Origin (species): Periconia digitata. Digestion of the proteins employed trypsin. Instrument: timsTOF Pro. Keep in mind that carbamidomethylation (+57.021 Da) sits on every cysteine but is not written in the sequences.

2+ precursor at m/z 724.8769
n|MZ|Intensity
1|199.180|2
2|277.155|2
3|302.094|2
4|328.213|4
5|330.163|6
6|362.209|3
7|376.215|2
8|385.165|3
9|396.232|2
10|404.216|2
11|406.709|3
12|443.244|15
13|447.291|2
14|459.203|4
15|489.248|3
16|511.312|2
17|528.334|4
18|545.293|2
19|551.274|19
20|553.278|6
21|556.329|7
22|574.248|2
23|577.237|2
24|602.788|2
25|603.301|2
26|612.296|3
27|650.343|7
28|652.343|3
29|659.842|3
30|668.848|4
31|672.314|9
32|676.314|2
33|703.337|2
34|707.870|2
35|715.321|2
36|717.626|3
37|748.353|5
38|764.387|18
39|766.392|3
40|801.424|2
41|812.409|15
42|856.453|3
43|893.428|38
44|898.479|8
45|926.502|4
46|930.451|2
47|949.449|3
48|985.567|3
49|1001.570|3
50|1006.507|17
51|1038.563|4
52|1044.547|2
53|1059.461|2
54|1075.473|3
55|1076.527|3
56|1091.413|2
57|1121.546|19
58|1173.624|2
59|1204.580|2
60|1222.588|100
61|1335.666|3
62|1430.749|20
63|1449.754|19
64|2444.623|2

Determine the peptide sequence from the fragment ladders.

A neutral mass of 1447.739 Da follows from the precursor at m/z 724.8769 with charge 2+.

y series, read from the C-terminus, beginning at water plus a proton (19.018):
y 404.216: +385.198 = a gap, left open
y 551.274: +147.058 = F
y 650.343: +99.069 = V
y 764.387: +114.044 = N
y 893.428: +129.041 = E
y 1006.507: +113.079 = L/I
y 1121.546: +115.039 = D
y 1222.588: +101.042 = T
y 1335.666: +113.078 = L/I
From the final y ion to the whole peptide (MH+): 113.08 = L/I

b ladder, starting at 1.007 for a proton, read from the N-terminus:
b 443.244: +442.237 = a gap, left open
b 556.329: +113.085 = L/I
b 898.479: +342.150 = a gap, left open
b 1173.624: +275.145 = a mass that would fit F + K, or F + Q, or K + M(+15.99)
What remains between the final b ion and the whole peptide (MH+, less water)? 257.11 = a mass that would fit A + W, or E + Q

b 1173.624 plus y 404.216 differs from the neutral mass plus two protons by 128.09 = Q

So far the sequence reads LLTDLENVFQ[gap 257.11], with masses in place of the unread parts. Any L could be I.

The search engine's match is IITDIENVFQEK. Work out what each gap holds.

The gap of 257.11 is EK, calculated 257.138.
Its calculated mass is 1447.756 Da, and the precursor gives 1447.739.

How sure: confident
Peak annotations:
y3 +QEK 404.216
y4 +F 551.274
y5 +V 650.343
y6 +N 764.387
y7 +E 893.428
y8 +I 1006.507
y9 +D 1121.546
y10 +T 1222.588
y11 +I 1335.666
b4 443.244
b5 +I 556.329
b8 +ENV 898.479
b10 +FQ 1173.624
y10-H2O 1204.580
y10-H2O++ 602.788
a2 199.180
a5 528.334
int. ITD 330.163
int. TDIE 459.203